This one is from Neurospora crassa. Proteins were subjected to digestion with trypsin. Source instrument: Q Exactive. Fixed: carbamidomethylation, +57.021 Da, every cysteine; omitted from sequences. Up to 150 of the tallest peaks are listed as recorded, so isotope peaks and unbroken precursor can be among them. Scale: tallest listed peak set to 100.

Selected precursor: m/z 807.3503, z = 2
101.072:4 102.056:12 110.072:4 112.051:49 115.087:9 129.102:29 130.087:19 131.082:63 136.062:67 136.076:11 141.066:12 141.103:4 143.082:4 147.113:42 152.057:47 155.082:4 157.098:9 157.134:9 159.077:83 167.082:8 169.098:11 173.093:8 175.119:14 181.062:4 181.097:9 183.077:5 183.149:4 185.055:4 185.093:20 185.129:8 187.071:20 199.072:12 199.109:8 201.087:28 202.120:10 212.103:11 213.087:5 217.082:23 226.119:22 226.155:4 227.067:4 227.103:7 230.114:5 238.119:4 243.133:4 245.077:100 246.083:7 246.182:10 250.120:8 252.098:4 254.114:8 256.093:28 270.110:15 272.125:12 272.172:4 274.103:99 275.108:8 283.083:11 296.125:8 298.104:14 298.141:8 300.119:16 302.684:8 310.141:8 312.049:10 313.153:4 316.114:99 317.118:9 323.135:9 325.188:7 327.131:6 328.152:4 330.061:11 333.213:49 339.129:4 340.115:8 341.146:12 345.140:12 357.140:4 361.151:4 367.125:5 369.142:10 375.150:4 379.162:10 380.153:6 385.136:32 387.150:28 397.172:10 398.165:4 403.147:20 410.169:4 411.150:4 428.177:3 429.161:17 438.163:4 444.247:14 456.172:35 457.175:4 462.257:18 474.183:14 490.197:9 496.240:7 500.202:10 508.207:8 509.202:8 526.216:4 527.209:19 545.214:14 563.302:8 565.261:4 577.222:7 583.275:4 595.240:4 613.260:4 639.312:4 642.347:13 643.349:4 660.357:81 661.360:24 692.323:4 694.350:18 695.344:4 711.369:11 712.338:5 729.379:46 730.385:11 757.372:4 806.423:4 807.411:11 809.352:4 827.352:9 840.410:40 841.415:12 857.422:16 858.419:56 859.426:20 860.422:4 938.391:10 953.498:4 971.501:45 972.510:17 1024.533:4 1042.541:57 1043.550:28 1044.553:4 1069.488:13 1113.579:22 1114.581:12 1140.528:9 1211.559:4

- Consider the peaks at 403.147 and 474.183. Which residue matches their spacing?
  Gap: 71.036 | Match: alanine (A) | Residue mass: 71.037

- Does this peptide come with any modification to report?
  Yes, it carries phosphorylation on S9.

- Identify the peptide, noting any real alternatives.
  {"SADEAALES(+79.97)PTESVK": "almost certain"}

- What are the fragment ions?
  102.056 immonium E, 115.087 int AA-CO, 129.102 y1-H2O, 130.087 y1-NH3, 131.082 a2, 141.066 b2-H2O, 143.082 int AA, 147.113 y1, 157.134 int AL-CO, 159.077 b2, 173.093 int EA-CO, 181.097 int PT-H2O, 183.077 int EA-H2O, 185.129 int AL, 187.071 int AD, 199.072 int ES-H2O, 199.109 int PT, 201.087 int EA, 217.082 int ES, 227.067 int DE-H2O, 243.133 int LE, 245.077 int DE, 246.083 int DE isotope, 246.182 y2, 254.114 int EAA-H2O, 256.093 b3-H2O, 272.125 int EAA, 274.103 b3, 275.108 b3 isotope, 298.104 int ADE-H2O, 310.141 int PTE-H2O, 316.114 int ADE, 317.118 int ADE isotope, 328.152 int PTE, 333.213 y3, 375.150 a4, 385.136 b4-H2O, 387.150 int ADEA, 403.147 b4, 444.247 y4-H2O, 456.172 b5-H2O, 457.175 b5-H2O isotope, 462.257 y4, 474.183 b5, 527.209 b6-H2O, 545.214 b6, 563.302 y5, 642.347 y6-H2O, 643.349 y6-H2O isotope, 660.357 y6, 661.360 y6 isotope, 729.379 y7-H3PO4, 730.385 y7-H3PO4 isotope, 809.352 y7-H2O, 827.352 y7, 858.419 y8-H3PO4, 859.426 y8-H3PO4 isotope, 860.422 y8-H3PO4 2nd isotope, 938.391 y8-H2O, 971.501 y9-H3PO4, 972.510 y9-H3PO4 isotope, 1042.541 y10-H3PO4, 1043.550 y10-H3PO4 isotope, 1044.553 y10-H3PO4 2nd isotope, 1069.488 y9, 1113.579 y11-H3PO4, 1114.581 y11-H3PO4 isotope, 1140.528 y10, 1211.559 y11

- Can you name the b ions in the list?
  b2, b3, b4, b5 and b6.

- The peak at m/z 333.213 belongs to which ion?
  That peak, m/z 333.213, is y3: the last 3 residues (SVK), charge 1+.

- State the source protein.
  Uncharacterized protein (NCU02080, Q7SEY4), residues 39 to 53.

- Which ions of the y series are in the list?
  y1, y2, y3, y4, y5, y6, y7, y9, y10 and y11.